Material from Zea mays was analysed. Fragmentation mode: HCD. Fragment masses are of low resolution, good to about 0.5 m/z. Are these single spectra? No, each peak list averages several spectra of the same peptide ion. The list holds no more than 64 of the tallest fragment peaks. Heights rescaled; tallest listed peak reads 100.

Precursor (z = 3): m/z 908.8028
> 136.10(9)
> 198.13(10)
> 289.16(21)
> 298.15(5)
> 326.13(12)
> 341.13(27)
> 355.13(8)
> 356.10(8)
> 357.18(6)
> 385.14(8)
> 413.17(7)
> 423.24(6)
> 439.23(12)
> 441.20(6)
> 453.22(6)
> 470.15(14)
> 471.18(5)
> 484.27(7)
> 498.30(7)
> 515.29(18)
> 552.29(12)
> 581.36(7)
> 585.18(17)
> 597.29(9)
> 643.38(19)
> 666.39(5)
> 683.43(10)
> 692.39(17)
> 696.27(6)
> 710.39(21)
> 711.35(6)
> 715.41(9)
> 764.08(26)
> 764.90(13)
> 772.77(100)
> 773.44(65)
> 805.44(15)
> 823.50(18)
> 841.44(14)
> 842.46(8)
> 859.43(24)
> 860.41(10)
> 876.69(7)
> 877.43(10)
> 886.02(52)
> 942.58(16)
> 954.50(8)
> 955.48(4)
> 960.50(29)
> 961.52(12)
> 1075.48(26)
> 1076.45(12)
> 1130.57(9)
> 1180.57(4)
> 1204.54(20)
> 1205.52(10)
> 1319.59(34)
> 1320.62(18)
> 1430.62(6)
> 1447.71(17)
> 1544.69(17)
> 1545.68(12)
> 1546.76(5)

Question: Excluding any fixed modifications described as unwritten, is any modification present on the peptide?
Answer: None.

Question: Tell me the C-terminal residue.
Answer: Arginine, symbol R.

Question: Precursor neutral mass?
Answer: First m/z − 1.00728, then × 3: 2723.387 Da.

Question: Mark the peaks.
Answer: y2+ = 289.16 | y4+ = 515.29 | y5+ = 643.38 | y7+ = 859.43 | y8+ = 960.50 | y9+ = 1075.48 | y10+ = 1204.54 | y11+ = 1319.59 | y12+ = 1447.71 | y13+ = 1544.69 | y13++ = 772.77 | y15++ = 886.02 | y16++ = 942.58 | b6+ = 683.43 | b8+ = 841.44 | b9+ = 954.50 | b11+ = 1180.57 | y3-NH3+ = 385.14 | y4-NH3+ = 498.30 | y12-NH3+ = 1430.62 | y12-H2O++ = 715.41 | b5-H2O+ = 552.29 | b6-NH3+ = 666.39 | b8-H2O+ = 823.50 | a4+ = 441.20 | y7+ M+1 = 860.41 | b9+ M+1 = 955.48 | y8+ M+1 = 961.52 | y9+ M+1 = 1076.45 | y10+ M+1 = 1205.52 | y11+ M+1 = 1320.62 | y13+ M+1 = 1545.68

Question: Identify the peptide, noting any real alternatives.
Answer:
* IILETLSAIPEPQDEDTSEQLLNR - 98%

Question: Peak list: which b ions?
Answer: b6, b8, b9 and b11.

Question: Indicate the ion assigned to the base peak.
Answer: You are looking at y13++ at m/z 772.77, which corresponds to the last 13 residues (PQDEDTSEQLLNR), charge 2+.